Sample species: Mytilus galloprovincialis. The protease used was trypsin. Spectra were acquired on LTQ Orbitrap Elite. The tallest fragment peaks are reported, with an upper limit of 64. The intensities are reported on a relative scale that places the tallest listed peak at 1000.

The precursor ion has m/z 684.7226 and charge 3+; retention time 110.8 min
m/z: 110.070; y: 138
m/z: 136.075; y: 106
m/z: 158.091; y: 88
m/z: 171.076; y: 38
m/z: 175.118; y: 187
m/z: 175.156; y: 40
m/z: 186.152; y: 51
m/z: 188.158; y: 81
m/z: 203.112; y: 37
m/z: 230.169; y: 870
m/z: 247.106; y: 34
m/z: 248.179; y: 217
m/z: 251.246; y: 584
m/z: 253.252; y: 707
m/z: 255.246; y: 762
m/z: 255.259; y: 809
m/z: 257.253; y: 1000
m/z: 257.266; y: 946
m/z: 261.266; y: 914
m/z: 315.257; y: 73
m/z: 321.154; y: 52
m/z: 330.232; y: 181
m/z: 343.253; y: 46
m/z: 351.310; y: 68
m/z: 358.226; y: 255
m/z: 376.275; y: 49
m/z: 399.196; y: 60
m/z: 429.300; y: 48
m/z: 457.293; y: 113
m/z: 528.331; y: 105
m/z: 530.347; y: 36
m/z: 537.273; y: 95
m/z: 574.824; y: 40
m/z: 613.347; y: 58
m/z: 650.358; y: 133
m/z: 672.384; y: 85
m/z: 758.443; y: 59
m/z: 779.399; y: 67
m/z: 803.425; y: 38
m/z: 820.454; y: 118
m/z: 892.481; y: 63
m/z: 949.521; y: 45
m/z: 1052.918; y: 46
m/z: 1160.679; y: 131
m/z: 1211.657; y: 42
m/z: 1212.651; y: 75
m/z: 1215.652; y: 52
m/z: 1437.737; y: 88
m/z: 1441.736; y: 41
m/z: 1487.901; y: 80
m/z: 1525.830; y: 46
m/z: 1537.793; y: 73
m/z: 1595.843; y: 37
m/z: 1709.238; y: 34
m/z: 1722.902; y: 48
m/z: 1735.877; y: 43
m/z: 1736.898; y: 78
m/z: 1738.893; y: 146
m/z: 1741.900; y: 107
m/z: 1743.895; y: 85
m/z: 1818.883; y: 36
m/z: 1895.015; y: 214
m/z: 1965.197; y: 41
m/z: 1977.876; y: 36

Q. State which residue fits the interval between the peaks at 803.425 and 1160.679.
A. The two peaks differ by 357.254; this matches lysine (K) with a TMT 6/10/11-plex tag, residue mass 357.258.

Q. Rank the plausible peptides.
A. [TMT6plex]-QVAGSMK[TMT6plex]LELAQYR (confidence 0.99)

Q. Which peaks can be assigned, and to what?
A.
136.08	imm(Y)
158.09	y1-NH3
175.12	y1
230.17	whole tag
321.15	y2-NH3
330.23	a1
358.23	b1
429.30	a2
457.29	b2
528.33	b3
537.27	y4
650.36	y5
672.38	b5
758.44	b10 2+
779.40	y6
803.43	b6
892.48	y7
1160.68	b7

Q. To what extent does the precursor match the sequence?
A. Error -7.0 ppm vs. calculated m/z 684.7274.

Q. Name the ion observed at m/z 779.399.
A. m/z 779.399 = y6; the last 6 residues (ELAQYR), charge 1+.

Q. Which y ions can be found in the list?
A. y1, y4, y5, y6 and y7.

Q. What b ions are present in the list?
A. b1, b2, b3, b5, b6, b7 and b10.